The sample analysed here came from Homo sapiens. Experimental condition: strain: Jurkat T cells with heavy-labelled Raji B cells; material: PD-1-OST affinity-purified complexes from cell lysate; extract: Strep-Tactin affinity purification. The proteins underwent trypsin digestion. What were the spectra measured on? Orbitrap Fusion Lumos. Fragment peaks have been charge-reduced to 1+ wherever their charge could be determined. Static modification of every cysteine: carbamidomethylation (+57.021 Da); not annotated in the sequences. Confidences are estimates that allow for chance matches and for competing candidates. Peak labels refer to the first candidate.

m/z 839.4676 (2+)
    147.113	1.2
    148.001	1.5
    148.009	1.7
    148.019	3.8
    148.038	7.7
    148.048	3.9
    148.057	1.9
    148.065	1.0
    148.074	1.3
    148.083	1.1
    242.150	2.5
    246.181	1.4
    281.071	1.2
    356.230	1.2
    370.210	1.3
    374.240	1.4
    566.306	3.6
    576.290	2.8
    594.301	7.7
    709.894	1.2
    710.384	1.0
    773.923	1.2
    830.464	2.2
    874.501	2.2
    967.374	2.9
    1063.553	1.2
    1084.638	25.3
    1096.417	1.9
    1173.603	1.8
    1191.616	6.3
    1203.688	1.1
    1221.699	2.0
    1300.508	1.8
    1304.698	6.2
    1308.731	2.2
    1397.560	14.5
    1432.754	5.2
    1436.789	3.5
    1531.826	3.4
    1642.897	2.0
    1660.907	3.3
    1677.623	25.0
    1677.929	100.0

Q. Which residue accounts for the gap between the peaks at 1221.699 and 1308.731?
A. The match is serine (S): gap 87.032, residue mass 87.032.

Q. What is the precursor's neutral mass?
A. From (m/z − 1.00728) × 2 we get 1676.921 Da.

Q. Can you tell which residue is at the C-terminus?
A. Lysine, written K.

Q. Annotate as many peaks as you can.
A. y1 +K at 147.113, y2 +V at 246.181, y3 +Q at 374.240, y8 at 874.501, y10 +PL at 1084.638, y11 +H at 1221.699, y12 +S at 1308.731, y13 +Q at 1436.789, b2 +LQ at 242.150, b3 +Q at 370.210, b5 +SH at 594.301, b10 at 1063.553, b11 +Q at 1191.616, b12 +I at 1304.698, b13 +Q at 1432.754, b14 +V at 1531.826, y3-H2O at 356.230, y11-H2O at 1203.688, y13-H2O^2+ at 709.894, y13-NH3^2+ at 710.384, y14-H2O^2+ at 773.923, b5-H2O at 576.290, b11-H2O at 1173.603, a5 at 566.306, precursor-H2O^2+ at 830.464, precursor at 1677.929

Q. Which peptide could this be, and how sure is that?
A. LQQSHPLSATQIQVK [99%]

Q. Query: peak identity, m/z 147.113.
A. The m/z 147.113 peak is y1, meaning the last residue (K), charge 1+.